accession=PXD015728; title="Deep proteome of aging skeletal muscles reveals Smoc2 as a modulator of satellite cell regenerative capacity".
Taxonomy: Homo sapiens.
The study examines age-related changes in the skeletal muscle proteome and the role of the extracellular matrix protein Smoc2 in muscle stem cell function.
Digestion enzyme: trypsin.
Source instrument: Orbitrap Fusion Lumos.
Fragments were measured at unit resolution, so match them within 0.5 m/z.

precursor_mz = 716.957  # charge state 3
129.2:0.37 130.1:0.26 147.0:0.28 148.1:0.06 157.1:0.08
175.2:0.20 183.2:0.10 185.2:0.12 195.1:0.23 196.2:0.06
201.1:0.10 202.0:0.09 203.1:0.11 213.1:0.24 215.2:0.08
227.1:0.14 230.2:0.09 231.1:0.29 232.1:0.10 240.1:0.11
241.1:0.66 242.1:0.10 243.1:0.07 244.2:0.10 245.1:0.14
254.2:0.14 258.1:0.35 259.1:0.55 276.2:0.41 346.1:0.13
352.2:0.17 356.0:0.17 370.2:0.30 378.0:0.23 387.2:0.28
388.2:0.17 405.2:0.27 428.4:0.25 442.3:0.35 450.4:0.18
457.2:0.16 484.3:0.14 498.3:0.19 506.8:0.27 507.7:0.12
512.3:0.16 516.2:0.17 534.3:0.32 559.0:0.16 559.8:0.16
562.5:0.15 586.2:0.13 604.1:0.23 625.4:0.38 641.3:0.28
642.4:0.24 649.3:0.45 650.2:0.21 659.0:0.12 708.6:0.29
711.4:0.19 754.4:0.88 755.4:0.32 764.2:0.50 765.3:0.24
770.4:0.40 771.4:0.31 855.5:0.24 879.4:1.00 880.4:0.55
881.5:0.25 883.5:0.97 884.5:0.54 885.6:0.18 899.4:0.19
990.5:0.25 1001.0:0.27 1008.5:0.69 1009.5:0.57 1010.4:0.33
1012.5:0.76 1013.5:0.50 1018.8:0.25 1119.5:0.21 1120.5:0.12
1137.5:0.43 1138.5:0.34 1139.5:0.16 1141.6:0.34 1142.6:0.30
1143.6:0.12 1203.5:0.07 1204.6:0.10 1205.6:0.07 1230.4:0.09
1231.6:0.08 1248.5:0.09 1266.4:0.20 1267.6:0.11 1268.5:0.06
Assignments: 147.0 y1 +K | 276.2 y2 +E | 405.2 y3 +E | 203.1 y3 2+ | 534.3 y4 +E | 649.3 y5 +D | 764.2 y6 +D | 879.4 y7 +D | 1008.5 y8 +E | 1137.5 y9 +E | 1266.4 y10 +E | 625.4 b5 | 754.4 b6 +E | 378.0 b6 2+ | 883.5 b7 +E | 442.3 b7 2+ | 1012.5 b8 +E | 506.8 b8 2+ | 1141.6 b9 +E | 129.2 y1-H2O | 387.2 y3-H2O | 1119.5 y9-H2O | 1248.5 y10-H2O | 562.5 b9-H2O 2+ | 183.2 a2 | 855.5 a7 | 650.2 y5 isotope | 755.4 b6 isotope | 765.3 y6 isotope | 880.4 y7 isotope | 884.5 b7 isotope | 1013.5 b8 isotope | 1120.5 y9-H2O isotope | 1138.5 y9 isotope | 1142.6 b9 isotope | 1267.6 y10 isotope
Best hit: LPREEEEEEEDDDEEEK
Confidence: firm, 99%
Formula: C85H129N21O44
Theoretical neutral mass: 2147.8502 Da
Matched intensity: 52%
Bonds covered: 12 of 16
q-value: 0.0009
Source protein: Protein phosphatase 1F (PPM1F, P49593)
Position in protein: 98-114
Precursor neutral mass: 2147.849 Da
Order not shown by the fragments: L1-E5